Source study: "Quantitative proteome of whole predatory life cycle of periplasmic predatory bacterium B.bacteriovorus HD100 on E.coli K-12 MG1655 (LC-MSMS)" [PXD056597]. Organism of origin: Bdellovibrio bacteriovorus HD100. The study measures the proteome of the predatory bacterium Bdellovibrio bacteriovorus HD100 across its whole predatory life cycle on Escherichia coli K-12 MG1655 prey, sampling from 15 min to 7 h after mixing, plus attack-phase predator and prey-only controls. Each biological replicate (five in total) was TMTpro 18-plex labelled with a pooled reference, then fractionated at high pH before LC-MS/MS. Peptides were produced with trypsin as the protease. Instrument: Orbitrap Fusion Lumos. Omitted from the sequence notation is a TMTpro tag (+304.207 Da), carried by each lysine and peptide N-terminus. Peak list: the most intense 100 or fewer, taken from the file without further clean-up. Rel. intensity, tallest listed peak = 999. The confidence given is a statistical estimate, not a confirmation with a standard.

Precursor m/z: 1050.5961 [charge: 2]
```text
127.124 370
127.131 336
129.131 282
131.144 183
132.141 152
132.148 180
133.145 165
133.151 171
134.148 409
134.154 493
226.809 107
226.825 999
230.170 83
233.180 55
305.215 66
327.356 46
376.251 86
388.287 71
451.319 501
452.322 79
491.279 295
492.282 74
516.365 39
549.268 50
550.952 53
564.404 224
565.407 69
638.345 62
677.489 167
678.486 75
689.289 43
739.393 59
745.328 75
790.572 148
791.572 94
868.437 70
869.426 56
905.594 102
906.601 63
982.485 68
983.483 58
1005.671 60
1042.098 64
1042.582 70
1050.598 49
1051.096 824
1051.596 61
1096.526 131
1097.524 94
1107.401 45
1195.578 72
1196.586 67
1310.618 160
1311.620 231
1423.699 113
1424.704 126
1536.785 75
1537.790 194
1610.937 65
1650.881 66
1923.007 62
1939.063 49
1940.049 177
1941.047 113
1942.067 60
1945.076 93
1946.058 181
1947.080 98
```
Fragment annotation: y1 at 451.32, y2 at 564.40, y3 at 677.49, y4 at 790.57, y5 at 905.59, b1 at 376.25, b2 at 491.28, b3 at 638.35, b4 at 739.39, b5 at 868.44, b6 at 982.49, b7 at 1096.53, b9 at 1310.62, b10 at 1423.70, b11 at 1536.79, p^2 at 1050.60, intact tag at 305.22, reporter at 127.12, reporter at 127.13, reporter at 129.13, reporter at 131.14, reporter at 132.14, reporter at 132.15, reporter at 133.15, reporter at 133.15, reporter at 134.15, reporter at 134.15, y1 M+1 at 452.32, b2 M+1 at 492.28, y2 M+1 at 565.41, y3 M+1 at 678.49, y4 M+1 at 791.57, y5 M+1 at 906.60, b6 M+1 at 983.48, b7 M+1 at 1097.52, b9 M+1 at 1311.62, b10 M+1 at 1424.70
Possible sequences: {"ADFTENNVDLLLK": "99%"}
Modifications: only the fixed ones; Chemical formula: C82[13C]14H156N18[15N]4O29; Error: +0.8 ppm; Matched intensity: 60%; Backbone bonds with an ion: 12 of 12; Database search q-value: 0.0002; Organism: Bdellovibrio bacteriovorus; Measured neutral mass: 2099.178 Da; Residues whose order the peaks leave open: none